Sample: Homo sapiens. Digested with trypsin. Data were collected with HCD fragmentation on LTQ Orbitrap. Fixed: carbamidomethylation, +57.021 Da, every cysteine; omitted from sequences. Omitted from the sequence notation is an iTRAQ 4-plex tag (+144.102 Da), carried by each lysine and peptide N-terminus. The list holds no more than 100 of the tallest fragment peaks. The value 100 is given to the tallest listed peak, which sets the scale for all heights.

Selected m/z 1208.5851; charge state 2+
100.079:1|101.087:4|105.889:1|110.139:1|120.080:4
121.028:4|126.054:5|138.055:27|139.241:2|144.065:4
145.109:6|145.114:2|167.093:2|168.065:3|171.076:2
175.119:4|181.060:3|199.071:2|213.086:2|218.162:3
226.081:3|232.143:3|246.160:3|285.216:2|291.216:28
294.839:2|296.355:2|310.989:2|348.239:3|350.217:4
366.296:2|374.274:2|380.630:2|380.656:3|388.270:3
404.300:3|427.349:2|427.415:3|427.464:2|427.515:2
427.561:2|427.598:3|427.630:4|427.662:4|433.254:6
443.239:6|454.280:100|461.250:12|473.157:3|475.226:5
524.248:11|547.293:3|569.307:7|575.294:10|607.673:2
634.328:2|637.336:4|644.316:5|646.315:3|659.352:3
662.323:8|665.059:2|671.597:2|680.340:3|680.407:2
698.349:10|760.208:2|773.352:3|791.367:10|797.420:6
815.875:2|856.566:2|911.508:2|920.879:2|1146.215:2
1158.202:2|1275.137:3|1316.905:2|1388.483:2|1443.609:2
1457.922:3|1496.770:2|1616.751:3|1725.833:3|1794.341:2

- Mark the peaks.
  145.109: tag ion
218.162: a1
246.160: b1
291.216: y1
433.254: a3
443.239: b3-H2O
454.280: y2
461.250: b3
569.307: y3
575.294: b4
634.328: a5
644.316: b5-H2O
662.323: b5
680.340: y4-H2O
698.349: y4
773.352: b6-H2O
791.367: b6
797.420: y5

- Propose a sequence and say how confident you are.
  - TSQNSELNNMQDLVEDYK: confident

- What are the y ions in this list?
  y1, y2, y3, y4 and y5.

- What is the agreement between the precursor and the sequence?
  The computed m/z is 1208.5807; the error is therefore +3.7 ppm.